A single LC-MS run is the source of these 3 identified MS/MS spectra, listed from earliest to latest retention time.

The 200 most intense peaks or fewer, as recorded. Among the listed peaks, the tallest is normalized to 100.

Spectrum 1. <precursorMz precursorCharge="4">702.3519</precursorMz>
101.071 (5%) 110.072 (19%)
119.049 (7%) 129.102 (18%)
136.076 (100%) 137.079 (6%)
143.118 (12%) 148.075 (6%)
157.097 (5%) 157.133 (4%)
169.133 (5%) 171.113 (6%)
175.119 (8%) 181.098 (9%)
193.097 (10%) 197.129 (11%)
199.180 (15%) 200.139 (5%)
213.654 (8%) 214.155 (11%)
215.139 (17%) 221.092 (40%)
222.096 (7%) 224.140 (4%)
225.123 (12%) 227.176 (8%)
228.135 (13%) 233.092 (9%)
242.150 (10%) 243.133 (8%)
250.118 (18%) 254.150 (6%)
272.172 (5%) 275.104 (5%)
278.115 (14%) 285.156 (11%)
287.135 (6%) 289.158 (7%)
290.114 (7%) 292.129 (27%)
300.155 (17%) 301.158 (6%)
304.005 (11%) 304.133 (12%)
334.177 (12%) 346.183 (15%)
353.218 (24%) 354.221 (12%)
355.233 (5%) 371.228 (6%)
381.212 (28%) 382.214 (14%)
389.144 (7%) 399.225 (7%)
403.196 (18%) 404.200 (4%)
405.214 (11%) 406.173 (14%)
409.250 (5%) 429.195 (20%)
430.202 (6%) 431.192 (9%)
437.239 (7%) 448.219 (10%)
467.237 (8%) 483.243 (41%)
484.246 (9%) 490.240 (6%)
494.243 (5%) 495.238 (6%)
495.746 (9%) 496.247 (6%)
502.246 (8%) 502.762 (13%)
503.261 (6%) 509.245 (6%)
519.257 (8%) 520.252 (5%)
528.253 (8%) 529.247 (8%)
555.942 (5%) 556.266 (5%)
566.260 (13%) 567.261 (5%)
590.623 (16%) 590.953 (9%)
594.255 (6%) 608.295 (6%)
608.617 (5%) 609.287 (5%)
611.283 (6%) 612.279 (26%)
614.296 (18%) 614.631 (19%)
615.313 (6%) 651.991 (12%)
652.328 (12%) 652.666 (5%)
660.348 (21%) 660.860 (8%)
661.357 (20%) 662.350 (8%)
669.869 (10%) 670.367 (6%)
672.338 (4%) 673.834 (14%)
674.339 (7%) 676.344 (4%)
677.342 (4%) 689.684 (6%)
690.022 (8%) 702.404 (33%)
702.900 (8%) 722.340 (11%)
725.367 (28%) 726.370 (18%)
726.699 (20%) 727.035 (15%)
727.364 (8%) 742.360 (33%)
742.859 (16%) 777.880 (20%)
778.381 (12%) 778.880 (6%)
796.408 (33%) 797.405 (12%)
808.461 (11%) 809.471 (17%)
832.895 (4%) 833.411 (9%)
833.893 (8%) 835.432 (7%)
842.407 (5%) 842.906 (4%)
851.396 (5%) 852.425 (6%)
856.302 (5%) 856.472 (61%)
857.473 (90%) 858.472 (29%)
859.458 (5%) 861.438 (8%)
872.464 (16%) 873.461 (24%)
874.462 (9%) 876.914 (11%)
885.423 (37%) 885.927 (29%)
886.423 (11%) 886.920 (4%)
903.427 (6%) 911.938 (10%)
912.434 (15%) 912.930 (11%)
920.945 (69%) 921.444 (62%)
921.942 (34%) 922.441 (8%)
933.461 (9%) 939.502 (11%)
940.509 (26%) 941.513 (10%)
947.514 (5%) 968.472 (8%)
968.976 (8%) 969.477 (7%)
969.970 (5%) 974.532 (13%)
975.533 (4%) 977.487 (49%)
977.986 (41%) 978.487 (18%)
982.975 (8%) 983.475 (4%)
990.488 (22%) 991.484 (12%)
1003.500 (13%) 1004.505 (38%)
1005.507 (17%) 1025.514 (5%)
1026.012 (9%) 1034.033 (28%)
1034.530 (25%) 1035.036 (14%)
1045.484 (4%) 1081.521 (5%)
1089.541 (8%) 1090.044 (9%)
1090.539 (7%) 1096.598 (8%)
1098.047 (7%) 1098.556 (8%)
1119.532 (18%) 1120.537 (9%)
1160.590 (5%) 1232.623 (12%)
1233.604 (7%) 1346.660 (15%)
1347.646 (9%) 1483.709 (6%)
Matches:
1. YGLNYQLIASQAHNLEGHALEHGNR as its M+1 isotope | 0.99
Bond coverage: 22 of 24
Residues the ladder does not order: Y1-G2, S10-Q11
Interpreted peaks:
m/z 175.119: y1
m/z 289.158: y2
m/z 346.183: y3
m/z 483.243: y4
m/z 612.279: y5
m/z 725.367: y6
m/z 796.408: y7
m/z 933.461: y8
m/z 467.237: y8^2
m/z 990.488: y9
m/z 495.746: y9^2
m/z 1119.532: y10
m/z 1232.623: y11
m/z 1346.660: y12
m/z 673.834: y12^2
m/z 1483.709: y13
m/z 742.360: y13^2
m/z 495.238: y13^3
m/z 777.880: y14^2
m/z 885.423: y16^2
m/z 590.623: y16^3
m/z 920.945: y17^2
m/z 614.296: y17^3
m/z 977.487: y18^2
m/z 651.991: y18^3
m/z 1034.033: y19^2
m/z 689.684: y19^3
m/z 1098.047: y20^2
m/z 221.092: b2
m/z 334.177: b3
m/z 448.219: b4
m/z 611.283: b5
m/z 852.425: b7
m/z 608.295: y11-NH3^2
m/z 832.895: y15-H2O^2
m/z 876.914: y16-NH3^2
m/z 911.938: y17-H2O^2
m/z 912.434: y17-NH3^2
m/z 968.472: y18-H2O^2
m/z 1025.514: y19-NH3^2
m/z 1089.541: y20-NH3^2
m/z 431.192: b4-NH3
m/z 594.255: b5-NH3
m/z 947.514: b8-H2O
m/z 835.432: b15-NH3^2
m/z 193.097: a2
m/z 143.118: int. GL-CO
m/z 171.113: int. GL
m/z 199.180: int. LI-CO
m/z 200.139: int. LN-CO
m/z 214.155: int. QL-CO
m/z 215.139: int. LE-CO
m/z 225.123: int. LE-H2O
m/z 227.176: int. LI
m/z 228.135: int. LN
m/z 242.150: int. QL
m/z 243.133: int. LE
m/z 250.118: int. NY-CO
m/z 278.115: int. NY
m/z 285.156: int. GLN
m/z 287.135: int. ASQ
m/z 292.129: int. YQ
m/z 300.155: int. LEG
m/z 355.233: int. QLI
m/z 405.214: int. YQL
m/z 406.173: int. NYQ
m/z 519.257: int. LNYQ
m/z 101.071: imm(Q)
m/z 110.072: imm(H)
m/z 136.076: imm(Y)
m/z 137.079: imm(Y) iso1
m/z 222.096: b2 iso1
m/z 301.158: int. LEG iso1
m/z 484.246: y4 iso1
m/z 496.247: y9^2 iso1
m/z 590.953: y16^3 iso1
m/z 614.631: y17^3 iso1
m/z 652.328: y18^3 iso1
m/z 652.666: y18^3 iso2
m/z 674.339: y12^2 iso1
m/z 690.022: y19^3 iso1
m/z 726.370: y6 iso1
m/z 742.859: y13^2 iso1
m/z 778.381: y14^2 iso1
m/z 778.880: y14^2 iso2
m/z 797.405: y7 iso1
m/z 885.927: y16^2 iso1
m/z 886.423: y16^2 iso2
m/z 886.920: y16^2 iso3
m/z 912.930: y17-NH3^2 iso1
m/z 921.444: y17^2 iso1
m/z 921.942: y17^2 iso2
m/z 922.441: y17^2 iso3
m/z 968.976: y18-H2O^2 iso1
m/z 969.477: y18-H2O^2 iso2
m/z 969.970: y18-H2O^2 iso3
m/z 977.986: y18^2 iso1
m/z 978.487: y18^2 iso2
m/z 991.484: y9 iso1
m/z 1026.012: y19-NH3^2 iso1
m/z 1034.530: y19^2 iso1
m/z 1035.036: y19^2 iso2
m/z 1090.044: y20-NH3^2 iso1
m/z 1090.539: y20-NH3^2 iso2
m/z 1098.556: y20^2 iso1
m/z 1120.537: y10 iso1

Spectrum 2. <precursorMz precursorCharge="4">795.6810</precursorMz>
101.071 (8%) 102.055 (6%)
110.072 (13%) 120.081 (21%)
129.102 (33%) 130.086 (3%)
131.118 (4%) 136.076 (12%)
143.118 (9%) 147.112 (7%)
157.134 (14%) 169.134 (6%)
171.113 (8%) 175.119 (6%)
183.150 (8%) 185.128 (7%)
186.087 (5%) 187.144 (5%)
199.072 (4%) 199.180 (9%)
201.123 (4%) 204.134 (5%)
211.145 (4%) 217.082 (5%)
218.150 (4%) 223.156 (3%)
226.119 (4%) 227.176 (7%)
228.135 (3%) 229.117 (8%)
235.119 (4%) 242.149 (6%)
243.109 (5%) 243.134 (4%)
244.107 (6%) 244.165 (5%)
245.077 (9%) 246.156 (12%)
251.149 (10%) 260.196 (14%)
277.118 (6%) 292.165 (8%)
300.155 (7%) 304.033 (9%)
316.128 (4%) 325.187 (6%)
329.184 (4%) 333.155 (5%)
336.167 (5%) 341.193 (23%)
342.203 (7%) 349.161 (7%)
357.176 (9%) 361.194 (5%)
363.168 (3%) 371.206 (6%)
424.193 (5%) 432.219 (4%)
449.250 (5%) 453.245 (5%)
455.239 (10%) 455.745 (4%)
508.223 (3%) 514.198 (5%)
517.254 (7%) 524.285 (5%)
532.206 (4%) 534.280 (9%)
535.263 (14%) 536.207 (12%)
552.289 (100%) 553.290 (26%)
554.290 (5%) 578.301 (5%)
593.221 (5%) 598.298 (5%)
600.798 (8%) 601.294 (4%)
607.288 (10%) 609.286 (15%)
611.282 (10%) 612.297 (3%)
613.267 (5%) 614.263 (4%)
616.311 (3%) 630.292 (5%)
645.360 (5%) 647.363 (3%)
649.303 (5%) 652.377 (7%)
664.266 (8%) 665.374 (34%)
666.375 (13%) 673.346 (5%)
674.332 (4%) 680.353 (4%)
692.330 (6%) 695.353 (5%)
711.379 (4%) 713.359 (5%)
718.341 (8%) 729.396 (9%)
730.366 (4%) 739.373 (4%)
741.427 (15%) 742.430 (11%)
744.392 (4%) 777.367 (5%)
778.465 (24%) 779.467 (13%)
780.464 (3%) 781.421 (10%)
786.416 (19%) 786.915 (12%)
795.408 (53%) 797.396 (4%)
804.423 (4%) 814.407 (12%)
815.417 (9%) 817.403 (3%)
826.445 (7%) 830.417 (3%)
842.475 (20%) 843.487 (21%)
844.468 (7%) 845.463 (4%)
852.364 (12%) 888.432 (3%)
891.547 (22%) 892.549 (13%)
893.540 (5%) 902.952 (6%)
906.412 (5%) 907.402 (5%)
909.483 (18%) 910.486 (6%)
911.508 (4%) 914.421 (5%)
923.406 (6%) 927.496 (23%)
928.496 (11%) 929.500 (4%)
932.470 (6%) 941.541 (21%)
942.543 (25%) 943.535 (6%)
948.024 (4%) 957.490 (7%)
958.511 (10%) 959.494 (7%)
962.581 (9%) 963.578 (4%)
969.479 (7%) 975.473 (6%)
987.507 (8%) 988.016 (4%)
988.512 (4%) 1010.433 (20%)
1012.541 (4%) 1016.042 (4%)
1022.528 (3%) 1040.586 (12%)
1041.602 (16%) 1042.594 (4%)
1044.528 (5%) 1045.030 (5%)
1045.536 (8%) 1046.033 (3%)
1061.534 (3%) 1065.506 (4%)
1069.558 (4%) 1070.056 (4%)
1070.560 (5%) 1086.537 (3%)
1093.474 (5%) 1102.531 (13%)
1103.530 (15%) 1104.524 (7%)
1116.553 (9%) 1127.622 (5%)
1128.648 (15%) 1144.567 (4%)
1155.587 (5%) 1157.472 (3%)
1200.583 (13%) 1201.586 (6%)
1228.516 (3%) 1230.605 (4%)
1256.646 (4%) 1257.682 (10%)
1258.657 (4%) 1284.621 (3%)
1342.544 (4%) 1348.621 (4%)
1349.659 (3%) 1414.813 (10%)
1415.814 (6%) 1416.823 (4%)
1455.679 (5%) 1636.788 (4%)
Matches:
1. TPHLTYTLIDESTYKPINQALIIPNHGK as its M+2 isotope | 0.99
Bond coverage: 19 of 27
Residues the ladder does not order: T1-H3, T5-Y6, E11-K15, P16-I17
Interpreted peaks:
m/z 147.112: y1
m/z 204.134: y2
m/z 341.193: y3
m/z 455.239: y4
m/z 552.289: y5
m/z 665.374: y6
m/z 778.465: y7
m/z 891.547: y8
m/z 962.581: y9
m/z 1414.813: y13
m/z 1069.558: y19^2
m/z 336.167: b3
m/z 449.250: b4
m/z 713.359: b6
m/z 814.407: b7
m/z 927.496: b8
m/z 1040.586: b9
m/z 1155.587: b10
m/z 578.301: b10^2
m/z 987.507: b17^2
m/z 1044.528: b18^2
m/z 739.373: b19^3
m/z 129.102: y1-H2O
m/z 130.086: y1-NH3
m/z 535.263: y5-NH3
m/z 695.353: b6-H2O
m/z 909.483: b8-H2O
m/z 171.113: a2
m/z 786.416: a7
m/z 325.187: int. PIN
m/z 342.203: int. LID
m/z 349.161: int. PNH
m/z 453.245: int. PINQ
m/z 524.285: int. PINQA
m/z 101.071: imm(Q)
m/z 102.055: imm(E)
m/z 110.072: imm(H)
m/z 136.076: imm(Y)
m/z 553.290: y5 iso1
m/z 554.290: y5 iso2
m/z 666.375: y6 iso1
m/z 779.467: y7 iso1
m/z 780.464: y7 iso2
m/z 815.417: b7 iso1
m/z 892.549: y8 iso1
m/z 910.486: b8-H2O iso1
m/z 928.496: b8 iso1
m/z 929.500: b8 iso2
m/z 963.578: y9 iso1
m/z 988.016: b17^2 iso1
m/z 988.512: b17^2 iso2
m/z 1045.030: b18^2 iso1
m/z 1045.536: b18^2 iso2
m/z 1046.033: b18^2 iso3
m/z 1070.056: y19^2 iso1
m/z 1070.560: y19^2 iso2
m/z 1415.814: y13 iso1
m/z 1416.823: y13 iso2

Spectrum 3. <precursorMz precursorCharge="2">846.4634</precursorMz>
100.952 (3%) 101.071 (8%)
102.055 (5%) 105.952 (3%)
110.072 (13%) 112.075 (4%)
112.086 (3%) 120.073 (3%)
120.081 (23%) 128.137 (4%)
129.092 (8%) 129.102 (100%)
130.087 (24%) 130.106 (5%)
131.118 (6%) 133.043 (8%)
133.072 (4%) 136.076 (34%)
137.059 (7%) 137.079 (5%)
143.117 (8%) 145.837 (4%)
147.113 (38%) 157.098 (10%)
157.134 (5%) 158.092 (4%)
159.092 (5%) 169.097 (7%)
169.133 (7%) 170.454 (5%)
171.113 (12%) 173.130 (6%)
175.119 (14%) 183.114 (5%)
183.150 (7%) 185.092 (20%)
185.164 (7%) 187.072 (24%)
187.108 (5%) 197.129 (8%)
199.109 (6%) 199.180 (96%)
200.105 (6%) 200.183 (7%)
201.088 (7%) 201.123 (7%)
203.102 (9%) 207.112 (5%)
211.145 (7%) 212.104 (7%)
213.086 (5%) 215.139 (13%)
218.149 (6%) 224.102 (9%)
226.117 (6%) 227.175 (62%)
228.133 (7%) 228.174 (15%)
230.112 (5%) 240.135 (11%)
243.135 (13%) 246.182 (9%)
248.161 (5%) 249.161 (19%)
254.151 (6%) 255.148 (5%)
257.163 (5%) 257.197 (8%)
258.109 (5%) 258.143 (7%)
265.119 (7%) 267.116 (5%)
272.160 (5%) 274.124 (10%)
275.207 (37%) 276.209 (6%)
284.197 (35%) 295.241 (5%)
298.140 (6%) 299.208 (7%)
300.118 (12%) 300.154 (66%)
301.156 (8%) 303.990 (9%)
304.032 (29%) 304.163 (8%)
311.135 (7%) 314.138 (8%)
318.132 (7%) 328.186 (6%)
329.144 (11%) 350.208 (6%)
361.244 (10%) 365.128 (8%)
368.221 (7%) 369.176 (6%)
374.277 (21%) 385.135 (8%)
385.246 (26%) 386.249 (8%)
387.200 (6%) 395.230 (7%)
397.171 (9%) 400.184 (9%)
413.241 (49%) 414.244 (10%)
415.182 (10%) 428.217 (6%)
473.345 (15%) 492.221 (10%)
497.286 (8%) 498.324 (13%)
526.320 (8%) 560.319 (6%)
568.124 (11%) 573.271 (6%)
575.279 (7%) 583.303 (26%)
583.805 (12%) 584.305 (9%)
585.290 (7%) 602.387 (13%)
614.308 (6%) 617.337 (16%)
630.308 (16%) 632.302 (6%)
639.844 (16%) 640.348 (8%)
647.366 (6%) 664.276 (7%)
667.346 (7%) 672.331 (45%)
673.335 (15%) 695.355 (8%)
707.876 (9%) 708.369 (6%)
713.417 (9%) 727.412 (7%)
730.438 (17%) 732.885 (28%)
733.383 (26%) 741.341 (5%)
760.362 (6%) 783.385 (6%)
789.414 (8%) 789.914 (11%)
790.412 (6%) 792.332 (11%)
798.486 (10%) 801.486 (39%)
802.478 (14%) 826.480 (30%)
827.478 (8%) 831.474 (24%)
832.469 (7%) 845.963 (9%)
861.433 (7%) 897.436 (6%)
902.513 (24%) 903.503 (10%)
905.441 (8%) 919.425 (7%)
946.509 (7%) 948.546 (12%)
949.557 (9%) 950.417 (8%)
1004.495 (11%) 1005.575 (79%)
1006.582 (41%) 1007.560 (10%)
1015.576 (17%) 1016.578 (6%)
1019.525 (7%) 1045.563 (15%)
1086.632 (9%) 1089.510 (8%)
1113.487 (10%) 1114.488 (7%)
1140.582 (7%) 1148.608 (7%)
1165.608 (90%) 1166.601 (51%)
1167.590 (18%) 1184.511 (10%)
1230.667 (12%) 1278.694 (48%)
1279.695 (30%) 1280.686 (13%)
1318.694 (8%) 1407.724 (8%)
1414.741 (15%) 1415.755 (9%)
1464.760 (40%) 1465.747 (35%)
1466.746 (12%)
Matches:
1. LLGELC[+57.0215]GFAQEVVKK as its M+1 isotope | 0.99
Bond coverage: 14 of 14
Residues the ladder does not order: none
Interpreted peaks:
m/z 147.113: y1
m/z 275.207: y2
m/z 374.277: y3
m/z 473.345: y4
m/z 602.387: y5
m/z 730.438: y6
m/z 801.486: y7
m/z 948.546: y8
m/z 1005.575: y9
m/z 1165.608: y10
m/z 583.303: y10^2
m/z 1278.694: y11
m/z 639.844: y11^2
m/z 1407.724: y12
m/z 1464.760: y13
m/z 732.885: y13^2
m/z 789.414: y14^2
m/z 227.175: b2
m/z 284.197: b3
m/z 413.241: b4
m/z 526.320: b5
m/z 129.102: y1-H2O
m/z 130.087: y1-NH3
m/z 257.197: y2-H2O
m/z 713.417: y6-NH3
m/z 695.355: y12-H2O^2
m/z 395.230: b4-H2O
m/z 199.180: a2
m/z 385.246: a4
m/z 845.963: prec^2
m/z 143.117: int. LG-CO
m/z 171.113: int. LG
m/z 187.072: int. GE
m/z 200.105: int. AQ
m/z 215.139: int. EL-CO
m/z 230.112: int. QE-CO
m/z 243.135: int. EL
m/z 258.109: int. QE
m/z 274.124: int. LC[+57.0215]
m/z 300.154: int. LGE
m/z 311.135: int. AQE-H2O
m/z 328.186: int. EVV
m/z 329.144: int. AQE
m/z 365.128: int. C[+57.0215]GF
m/z 428.217: int. AQEV
m/z 101.071: imm(Q)
m/z 102.055: imm(E)
m/z 120.081: imm(F)
m/z 133.043: imm(C(cam))
m/z 130.106: y1-H2O iso1
m/z 200.183: a2 iso1
m/z 276.209: y2 iso1
m/z 301.156: int. LGE iso1
m/z 386.249: a4 iso1
m/z 414.244: b4 iso1
m/z 583.805: y10^2 iso1
m/z 584.305: y10^2 iso2
m/z 640.348: y11^2 iso1
m/z 733.383: y13^2 iso1
m/z 789.914: y14^2 iso1
m/z 790.412: y14^2 iso2
m/z 949.557: y8 iso1
m/z 1006.582: y9 iso1
m/z 1166.601: y10 iso1
m/z 1279.695: y11 iso1

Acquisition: Organism of origin: Helicobacter cinaedi CCUG 18818 = ATCC BAA-847. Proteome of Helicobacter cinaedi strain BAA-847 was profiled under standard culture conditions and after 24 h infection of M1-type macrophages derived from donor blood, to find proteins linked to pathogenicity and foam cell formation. The sample: strain: ATCC BAA-847. Peptides were produced with trypsin as the protease. Spectrometer: Q Exactive HF.